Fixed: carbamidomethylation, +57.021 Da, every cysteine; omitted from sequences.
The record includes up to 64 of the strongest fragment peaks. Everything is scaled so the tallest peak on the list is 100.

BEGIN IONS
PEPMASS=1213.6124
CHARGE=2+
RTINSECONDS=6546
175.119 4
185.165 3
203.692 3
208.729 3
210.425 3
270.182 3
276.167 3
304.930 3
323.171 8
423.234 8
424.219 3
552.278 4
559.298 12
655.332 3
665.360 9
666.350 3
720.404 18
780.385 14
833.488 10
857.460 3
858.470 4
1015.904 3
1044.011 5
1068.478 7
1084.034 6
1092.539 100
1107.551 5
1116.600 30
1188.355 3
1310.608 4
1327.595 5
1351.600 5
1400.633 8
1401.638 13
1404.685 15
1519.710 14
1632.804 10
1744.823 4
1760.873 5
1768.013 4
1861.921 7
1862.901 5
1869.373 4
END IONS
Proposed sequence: LEPPQTQIDCQPGELPTVFTR
Estimated probability: 90%
Elemental formula: C106H168N28O35S | Monoisotopic mass: 2425.1948 Da | Error: +6.4 ppm | Intensity explained: 69% | Bond coverage: 13 of 20 | Protein: Cystatin kininogen-type domain-containing protein (kng1, A0A671TP38) | Organism: Sparus aurata | Measured neutral mass: 2425.210 Da
Fragment ions: 175.119 y1 | 276.167 y2 | 423.234 y3 | 720.404 y6 | 833.488 y7 | 1116.600 y10 | 1404.685 y12 | 1519.710 y13 | 1632.804 y14 | 1760.873 y15 | 1861.921 y16 | 1044.011 y18++ | 1092.539 y19++ | 666.350 b6 | 1310.608 b11 | 1084.034 y19-NH3++ | 323.171 PPQ internal | 424.219 PPQT internal | 552.278 PPQTQ internal | 665.360 PPQTQI internal
Further peaks fit a co-eluting peptide: IVGIGYNCM(ox)PNGCDGQLPWTR [z=2] - 270.182 b3 | 559.298 y4 | 857.460 y7 | 1400.633 y12

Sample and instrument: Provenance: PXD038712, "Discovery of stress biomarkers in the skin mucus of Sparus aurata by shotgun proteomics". The sample was prepared from Sparus aurata. Experimental condition: material: skin mucus; treatment: hypoxia. Protease: trypsin. MS instrument: Q Exactive.